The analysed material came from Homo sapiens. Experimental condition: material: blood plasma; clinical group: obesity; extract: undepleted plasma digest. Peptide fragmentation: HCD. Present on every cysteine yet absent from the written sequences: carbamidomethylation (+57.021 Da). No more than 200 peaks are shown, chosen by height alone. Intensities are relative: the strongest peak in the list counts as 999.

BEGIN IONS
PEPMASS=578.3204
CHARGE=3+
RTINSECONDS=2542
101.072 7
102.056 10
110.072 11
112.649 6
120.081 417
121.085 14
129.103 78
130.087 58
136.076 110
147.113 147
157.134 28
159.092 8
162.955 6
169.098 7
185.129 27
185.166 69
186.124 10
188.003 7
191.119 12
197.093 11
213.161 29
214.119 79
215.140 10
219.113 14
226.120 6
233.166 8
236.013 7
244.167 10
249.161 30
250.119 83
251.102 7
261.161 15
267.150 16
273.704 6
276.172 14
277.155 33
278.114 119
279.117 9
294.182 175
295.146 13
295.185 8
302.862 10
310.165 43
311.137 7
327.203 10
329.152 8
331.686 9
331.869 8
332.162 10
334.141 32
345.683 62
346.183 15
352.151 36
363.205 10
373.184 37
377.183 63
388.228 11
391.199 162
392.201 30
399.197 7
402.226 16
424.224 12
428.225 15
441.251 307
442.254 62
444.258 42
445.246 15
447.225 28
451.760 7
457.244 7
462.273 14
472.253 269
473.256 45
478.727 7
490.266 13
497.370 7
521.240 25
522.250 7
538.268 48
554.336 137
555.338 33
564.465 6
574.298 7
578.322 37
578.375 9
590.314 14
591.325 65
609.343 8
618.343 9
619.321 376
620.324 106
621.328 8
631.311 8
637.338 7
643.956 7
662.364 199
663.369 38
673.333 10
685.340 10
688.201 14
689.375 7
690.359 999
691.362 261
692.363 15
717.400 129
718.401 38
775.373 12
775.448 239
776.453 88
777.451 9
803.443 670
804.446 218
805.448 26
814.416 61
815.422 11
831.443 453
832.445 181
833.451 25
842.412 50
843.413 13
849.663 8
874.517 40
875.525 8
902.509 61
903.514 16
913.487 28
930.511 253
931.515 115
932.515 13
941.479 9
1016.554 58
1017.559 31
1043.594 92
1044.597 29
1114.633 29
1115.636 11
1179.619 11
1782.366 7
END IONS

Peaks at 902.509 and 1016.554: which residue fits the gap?
gap=114.045; residue=asparagine (N); residue mass=114.043

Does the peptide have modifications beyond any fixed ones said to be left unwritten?
No reportable modification.

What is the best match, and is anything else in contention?
RDTVFALVNYIFFK, probability 0.99

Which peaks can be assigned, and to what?
690.359 [b6] | 803.443 [b7] | 831.443 [y6] | 120.081 [imm F] | 619.321 [b5] | 441.251 [y3] | 472.253 [b4] | 691.362 [b6 13C] | 930.511 [y7] | 775.448 [a7] | 804.446 [b7 13C] | 662.364 [a6] | 832.445 [y6 13C] | 294.182 [y2] | 391.199 [int(NYI)] | 147.113 [y1] | 554.336 [y4] | 717.400 [y5] | 278.114 [int(NY)] | 931.515 [y7 13C] | 136.076 [imm Y] | 620.324 [b5 13C] | 1043.594 [y8] | 776.453 [a7 13C] | 250.119 [int(NY-CO)] | 214.119 [int(VN)] | 129.103 [y1-H2O] | 185.166 [int(LV-CO)] | 591.325 [a5] | 377.183 [int(VNY)] | 345.683 [b6 2+] | 442.254 [y3 13C] | 814.416 [y6-NH3] | 902.509 [b8] | 130.087 [y1-NH3] | 1016.554 [b9] | 538.268 [int(NYIF)] | 473.256 [b4 13C] | 310.165 [b5 2+] | 444.258 [a4] | 874.517 [a8] | 718.401 [y5 13C] | 663.369 [a6 13C] | 578.322 [prec 3+] | 373.184 [b3] | 277.155 [y2-NH3] | 555.338 [y4 13C] | 1017.559 [b9 13C] | 392.201 [int(NYI) 13C] | 213.161 [int(LV)] | 1044.597 [y8 13C] | 1114.633 [y9] | 157.134 [int(AL-CO)] | 913.487 [y7-NH3] | 185.129 [int(AL)] | 805.448 [b7 13C2] | 833.451 [y6 13C2] | 402.226 [b7 2+] | 903.514 [b8 13C] | 267.150 [int(FF-CO)] | 346.183 [b6 2+ 13C] | 261.161 [int(IF)] | 692.363 [b6 13C2] | 590.314 [b10 2+] | 219.113 [int(FA)] | 121.085 [imm F 13C] | 276.172 [y2-H2O] | 932.515 [y7 13C2] | 295.146 [int(FF)] | 490.266 [int(LVNY)] | 191.119 [int(FA-CO)] | 424.224 [y3-NH3] | 815.422 [y6-NH3 13C] | 1115.636 [y9 13C] | 1179.619 [b10] | 327.203 [int(LVN)] | 186.124 [int(VN-CO)] | 673.333 [b6-NH3] | 279.117 [int(NY) 13C] | 777.451 [a7 13C2] | 621.328 [b5 13C2] | 295.185 [y2 13C] | 875.525 [a8 13C] | 233.166 [int(IF-CO)] | 451.760 [b8 2+] | 457.244 [y7-NH3 2+]

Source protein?
Alpha-1-antitrypsin (SERPINA1, P01009), residues 202 to 215.

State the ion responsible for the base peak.
Peak at m/z 690.359, assigned b6: the first 6 residues (RDTVFA), charge 1+.

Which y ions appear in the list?
y1, y2, y3, y4, y5, y6, y7, y8 and y9.